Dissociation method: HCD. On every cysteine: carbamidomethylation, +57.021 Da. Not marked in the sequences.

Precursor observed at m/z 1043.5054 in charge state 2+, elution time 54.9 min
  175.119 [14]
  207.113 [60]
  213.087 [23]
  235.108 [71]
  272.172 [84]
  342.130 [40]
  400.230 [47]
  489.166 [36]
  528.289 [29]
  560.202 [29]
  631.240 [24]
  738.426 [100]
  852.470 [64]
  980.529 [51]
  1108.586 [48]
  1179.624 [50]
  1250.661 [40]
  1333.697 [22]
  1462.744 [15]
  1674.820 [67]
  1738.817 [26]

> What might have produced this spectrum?
AYIPDEM[Oxidation]AAQQNPLQQPR (confidence 0.99)

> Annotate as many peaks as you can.
y1 = 175.119; a2 = 207.113; internal-PD = 213.087; b2 = 235.108; y2 = 272.172; internal-PDE = 342.130; y3 = 400.230; internal-PDEM[Oxidation] = 489.166; y4 = 528.289; internal-PDEM[Oxidation]A = 560.202; internal-PDEM[Oxidation]AA = 631.240; y6 = 738.426; y7 = 852.470; y8 = 980.529; y9 = 1108.586; y10 = 1179.624; y11 = 1250.661; y12-CH4SO = 1333.697; y13-CH4SO = 1462.744; y15-CH4SO = 1674.820; y15 = 1738.817